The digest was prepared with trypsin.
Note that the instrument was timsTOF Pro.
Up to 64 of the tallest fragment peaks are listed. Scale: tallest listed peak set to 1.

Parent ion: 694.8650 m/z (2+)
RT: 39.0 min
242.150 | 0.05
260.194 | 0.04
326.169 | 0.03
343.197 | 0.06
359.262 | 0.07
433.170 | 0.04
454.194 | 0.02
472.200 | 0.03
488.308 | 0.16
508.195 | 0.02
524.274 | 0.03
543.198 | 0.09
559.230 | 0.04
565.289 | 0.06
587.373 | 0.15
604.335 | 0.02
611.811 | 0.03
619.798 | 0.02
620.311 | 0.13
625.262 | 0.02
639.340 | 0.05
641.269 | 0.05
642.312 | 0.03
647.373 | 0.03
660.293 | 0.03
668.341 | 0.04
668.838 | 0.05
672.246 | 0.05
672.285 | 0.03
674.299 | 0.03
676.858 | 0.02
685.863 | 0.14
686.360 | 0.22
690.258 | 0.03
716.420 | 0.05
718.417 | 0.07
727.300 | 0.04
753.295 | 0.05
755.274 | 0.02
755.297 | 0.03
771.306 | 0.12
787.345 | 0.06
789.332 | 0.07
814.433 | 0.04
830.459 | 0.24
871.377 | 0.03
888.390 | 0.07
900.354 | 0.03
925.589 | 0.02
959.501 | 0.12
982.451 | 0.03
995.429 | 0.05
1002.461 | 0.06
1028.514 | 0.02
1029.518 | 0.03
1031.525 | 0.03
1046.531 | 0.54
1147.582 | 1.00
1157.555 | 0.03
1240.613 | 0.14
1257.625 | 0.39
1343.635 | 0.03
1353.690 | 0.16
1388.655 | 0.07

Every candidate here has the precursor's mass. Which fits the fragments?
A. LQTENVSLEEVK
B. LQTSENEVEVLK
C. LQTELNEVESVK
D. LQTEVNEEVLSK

Candidate B. A count of matched b and y ions gives 4 for A, 11 for B, 4 for C and 4 for D.

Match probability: 99%
Explained peaks: 242.150 b2+ | 260.194 y2+ | 326.169 b3-NH3+ | 343.197 b3+ | 359.262 y3+ | 472.200 internal-ENEV | 488.308 y4+ | 565.289 y10-H2O++ | 587.373 y5+ | 685.863 precursor-H2O++ | 686.360 precursor-NH3++ | 716.420 y6+ | 830.459 y7+ | 959.501 y8+ | 1028.514 y9-H2O+ | 1029.518 y9-NH3+ | 1046.531 y9+ | 1147.582 y10+ | 1257.625 y11-H2O+